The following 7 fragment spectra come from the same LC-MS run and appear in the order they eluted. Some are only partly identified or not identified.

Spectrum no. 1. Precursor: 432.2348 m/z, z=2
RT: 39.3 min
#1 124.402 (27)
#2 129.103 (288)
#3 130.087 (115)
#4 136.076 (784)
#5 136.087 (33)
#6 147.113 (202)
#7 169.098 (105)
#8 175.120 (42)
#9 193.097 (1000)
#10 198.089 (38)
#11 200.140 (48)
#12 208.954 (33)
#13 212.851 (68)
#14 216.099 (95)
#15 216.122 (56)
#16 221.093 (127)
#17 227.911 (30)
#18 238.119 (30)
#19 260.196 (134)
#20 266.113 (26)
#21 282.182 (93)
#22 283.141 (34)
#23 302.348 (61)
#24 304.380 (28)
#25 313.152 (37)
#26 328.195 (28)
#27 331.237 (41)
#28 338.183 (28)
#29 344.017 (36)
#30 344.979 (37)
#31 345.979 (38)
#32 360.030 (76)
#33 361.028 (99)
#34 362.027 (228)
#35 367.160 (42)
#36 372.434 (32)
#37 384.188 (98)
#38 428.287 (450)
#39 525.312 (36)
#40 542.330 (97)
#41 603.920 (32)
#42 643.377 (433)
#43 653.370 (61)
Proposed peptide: GYTNPALK - firm
Interpreted peaks:
147.113  y(1) +K
260.196  y(2) +L
331.237  y(3) +A
428.287  y(4) +P
542.330  y(5) +N
643.377  y(6) +T
221.093  b(2) +GY
129.103  y(1)-H2O
130.087  y(1)-NH3
193.097  a(2)
169.098  int PA
198.089  int TN-H2O
216.099  int TN
282.182  int PAL
283.141  int NPA
313.152  int TNP
384.188  int TNPA
136.076  Imm-Y

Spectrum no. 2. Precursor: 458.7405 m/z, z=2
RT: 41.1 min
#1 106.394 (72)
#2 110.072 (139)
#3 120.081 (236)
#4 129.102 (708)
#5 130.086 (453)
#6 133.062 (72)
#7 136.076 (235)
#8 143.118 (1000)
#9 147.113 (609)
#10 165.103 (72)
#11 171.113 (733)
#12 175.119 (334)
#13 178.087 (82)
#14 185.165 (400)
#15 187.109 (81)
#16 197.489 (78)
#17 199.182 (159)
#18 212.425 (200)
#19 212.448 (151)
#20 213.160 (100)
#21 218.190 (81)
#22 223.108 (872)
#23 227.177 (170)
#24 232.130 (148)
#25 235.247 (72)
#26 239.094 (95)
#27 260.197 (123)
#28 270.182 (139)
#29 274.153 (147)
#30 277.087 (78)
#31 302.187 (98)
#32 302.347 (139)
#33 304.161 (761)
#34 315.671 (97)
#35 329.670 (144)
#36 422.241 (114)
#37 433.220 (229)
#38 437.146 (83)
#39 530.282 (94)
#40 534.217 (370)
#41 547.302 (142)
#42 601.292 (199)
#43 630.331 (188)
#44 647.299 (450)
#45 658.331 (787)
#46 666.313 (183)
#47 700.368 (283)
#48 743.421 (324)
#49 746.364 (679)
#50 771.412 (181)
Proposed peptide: AVVIS(fo)DER - good
Interpreted peaks:
175.119  y(1) +R
304.161  y(2) +E
534.217  y(4) +S(fo)D
647.299  y(5) +I
746.364  y(6) +V
171.113  b(2) +AV
270.182  b(3) +V
143.118  a(2)

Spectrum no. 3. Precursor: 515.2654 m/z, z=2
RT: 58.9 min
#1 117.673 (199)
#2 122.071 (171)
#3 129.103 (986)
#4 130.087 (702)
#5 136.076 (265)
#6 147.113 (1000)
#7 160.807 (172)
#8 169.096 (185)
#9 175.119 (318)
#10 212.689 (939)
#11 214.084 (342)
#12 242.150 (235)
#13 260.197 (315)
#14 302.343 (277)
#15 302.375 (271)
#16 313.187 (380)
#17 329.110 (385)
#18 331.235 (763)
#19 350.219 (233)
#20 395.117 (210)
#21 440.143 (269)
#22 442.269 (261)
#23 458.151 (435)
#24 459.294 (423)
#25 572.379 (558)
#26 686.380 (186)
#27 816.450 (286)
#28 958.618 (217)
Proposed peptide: (fo)-ANDEIQAIK - good
Interpreted peaks:
147.113  y(1) +K
260.197  y(2) +I
331.235  y(3) +A
459.294  y(4) +Q
572.379  y(5) +I
816.450  y(7) +DE
214.084  b(2) +(fo)-AN
329.110  b(3) +D
458.151  b(4) +E
129.103  y(1)-H2O
130.087  y(1)-NH3
442.269  y(4)-NH3
440.143  b(4)-H2O
242.150  int IQ
313.187  int IQA

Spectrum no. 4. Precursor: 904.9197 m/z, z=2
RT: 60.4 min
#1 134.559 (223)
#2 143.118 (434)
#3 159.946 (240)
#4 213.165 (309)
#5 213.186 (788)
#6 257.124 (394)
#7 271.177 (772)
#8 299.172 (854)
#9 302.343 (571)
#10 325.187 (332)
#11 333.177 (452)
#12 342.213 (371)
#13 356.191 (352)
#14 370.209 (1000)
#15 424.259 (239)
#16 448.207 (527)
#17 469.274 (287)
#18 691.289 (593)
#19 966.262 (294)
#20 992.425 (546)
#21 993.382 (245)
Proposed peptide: AGGIAVANYDSVNEN(deam)GEK - good
Interpreted peaks:
333.177  y(3) +GEK
448.207  y(4) +N(deam)
691.289  y(6) +NE
992.425  y(9) +DSV
299.172  b(4)
370.209  b(5) +A
469.274  b(6) +V
271.177  a(4)
342.213  a(5)
356.191  int AVAN

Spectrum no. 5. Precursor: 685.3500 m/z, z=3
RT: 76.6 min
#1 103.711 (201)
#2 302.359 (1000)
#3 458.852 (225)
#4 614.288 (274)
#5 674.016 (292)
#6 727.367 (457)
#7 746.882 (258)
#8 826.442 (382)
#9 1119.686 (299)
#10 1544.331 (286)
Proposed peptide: (fo)-RSENVIVLGHDGSVVEMGK - speculative; alternatively RS(fo)ENVIVLGHDGSVVEMGK - speculative
Interpreted peaks under the best match:
614.288  b(5)
727.367  b(6) +I
826.442  b(7) +V

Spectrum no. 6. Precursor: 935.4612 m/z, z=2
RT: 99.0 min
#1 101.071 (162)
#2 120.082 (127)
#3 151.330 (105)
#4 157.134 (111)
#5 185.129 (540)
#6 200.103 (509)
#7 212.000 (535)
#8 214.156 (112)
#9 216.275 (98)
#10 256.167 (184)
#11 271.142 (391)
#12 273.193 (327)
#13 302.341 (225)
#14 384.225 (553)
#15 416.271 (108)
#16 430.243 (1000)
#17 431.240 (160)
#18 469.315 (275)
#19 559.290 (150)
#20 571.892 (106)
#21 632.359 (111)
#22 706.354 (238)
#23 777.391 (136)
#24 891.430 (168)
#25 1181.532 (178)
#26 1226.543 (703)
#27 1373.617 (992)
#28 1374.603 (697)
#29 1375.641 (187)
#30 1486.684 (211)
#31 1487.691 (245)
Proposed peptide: LAAQIFGS(fo)YNAFEPASR - good
Interpreted peaks:
430.243  y(4)
559.290  y(5) +E
706.354  y(6) +F
777.391  y(7) +A
891.430  y(8) +N
1226.543  y(11) +GS(fo)Y
1373.617  y(12) +F
185.129  b(2) +LA
256.167  b(3) +A
384.225  b(4) +Q
157.134  a(2)
200.103  int AQ
271.142  int AAQ
101.071  Imm-Q
120.082  Imm-F

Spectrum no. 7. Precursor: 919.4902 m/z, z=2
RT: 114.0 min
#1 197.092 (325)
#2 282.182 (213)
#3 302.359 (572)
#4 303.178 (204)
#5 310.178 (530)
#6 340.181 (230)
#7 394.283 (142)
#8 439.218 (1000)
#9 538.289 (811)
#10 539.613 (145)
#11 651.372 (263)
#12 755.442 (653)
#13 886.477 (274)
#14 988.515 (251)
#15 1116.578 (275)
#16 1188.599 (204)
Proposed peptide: (fo)-APIEVLAETMPILEQR - good
Interpreted peaks:
303.178  y(2) +QR
755.442  y(6)
886.477  y(7) +M
1116.578  y(9) +ET
197.092  b(2) +(fo)-AP
310.178  b(3) +I
439.218  b(4) +E
538.289  b(5) +V
651.372  b(6) +L
282.182  a(3)

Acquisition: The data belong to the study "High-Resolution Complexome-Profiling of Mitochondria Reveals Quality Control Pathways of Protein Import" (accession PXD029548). The sample was taken from Saccharomyces cerevisiae. Sample details: material: isolated mitochondria; extract: digitonin-solubilised protein complexes, blue native gel slice; fraction: gel slice 113. Protein digestion was performed with trypsin. Run on Orbitrap Exploris 480.